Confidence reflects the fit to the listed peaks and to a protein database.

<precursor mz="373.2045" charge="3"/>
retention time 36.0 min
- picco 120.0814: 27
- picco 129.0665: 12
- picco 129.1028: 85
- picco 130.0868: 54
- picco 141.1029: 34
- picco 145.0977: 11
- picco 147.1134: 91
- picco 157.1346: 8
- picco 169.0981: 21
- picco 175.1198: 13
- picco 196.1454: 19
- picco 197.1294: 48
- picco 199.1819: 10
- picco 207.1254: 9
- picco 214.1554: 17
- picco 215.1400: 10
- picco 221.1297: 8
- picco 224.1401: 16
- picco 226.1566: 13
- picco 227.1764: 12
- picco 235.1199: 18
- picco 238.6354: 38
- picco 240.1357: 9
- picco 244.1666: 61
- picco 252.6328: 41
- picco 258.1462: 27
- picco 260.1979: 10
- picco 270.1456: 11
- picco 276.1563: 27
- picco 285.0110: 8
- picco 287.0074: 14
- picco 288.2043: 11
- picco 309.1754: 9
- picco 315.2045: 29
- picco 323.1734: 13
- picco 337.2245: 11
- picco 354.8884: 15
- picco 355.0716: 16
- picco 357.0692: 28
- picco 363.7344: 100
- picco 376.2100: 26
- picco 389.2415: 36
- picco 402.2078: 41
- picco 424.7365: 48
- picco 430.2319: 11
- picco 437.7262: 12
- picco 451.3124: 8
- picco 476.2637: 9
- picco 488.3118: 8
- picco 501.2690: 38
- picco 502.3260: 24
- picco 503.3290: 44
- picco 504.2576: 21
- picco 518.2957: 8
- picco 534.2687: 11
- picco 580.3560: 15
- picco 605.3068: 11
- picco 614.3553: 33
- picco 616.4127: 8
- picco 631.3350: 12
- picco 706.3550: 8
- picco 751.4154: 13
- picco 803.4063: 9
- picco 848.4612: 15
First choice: PATPHLADAPK (very strong)
Modified residues: none; Theoretical neutral mass: 1116.5928 Da; Share of listed intensity explained: 52%; Neutral mass: 1116.592 Da; Residues the ladder does not order: P1-A2
Peak annotations: y1 = 147.1134 | y2 = 244.1666 | y3 = 315.2045 | y4 = 430.2319 | y5 = 501.2690 | y6 = 614.3553 | y7 = 751.4154 | y7 2+ = 376.2100 | y8 = 848.4612 | y8 2+ = 424.7365 | b2 = 169.0981 | b3 = 270.1456 | b5 = 504.2576 | b5 2+ = 252.6328 | b6 2+ = 309.1754 | b8 = 803.4063 | b8 2+ = 402.2078 | b9 2+ = 437.7262 | y1-H2O = 129.1028 | y1-NH3 = 130.0868 | y2-H2O = 226.1566 | a2 = 141.1029 | a5 = 476.2637 | int PH-CO = 207.1254 | int PH = 235.1199 | int PHLAD = 534.2687 | int PHLADA = 605.3068

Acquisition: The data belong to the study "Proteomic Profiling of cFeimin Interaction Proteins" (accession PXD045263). Sample: Homo sapiens. Conditions of this sample: strain: HSkMC; material: skeletal muscle cells; genotype: overexpression of Flag-tagged cFeimin; treatment: adenoviral infection; bait Flag-cFeimin; time: 48 h differentiation; extract: anti-Flag (DYKDDDK) agarose pull-down; fraction: gel region 50-75 kDa. For digestion, trypsin was used. MS2 spectra: HCD, acquired on Orbitrap Fusion.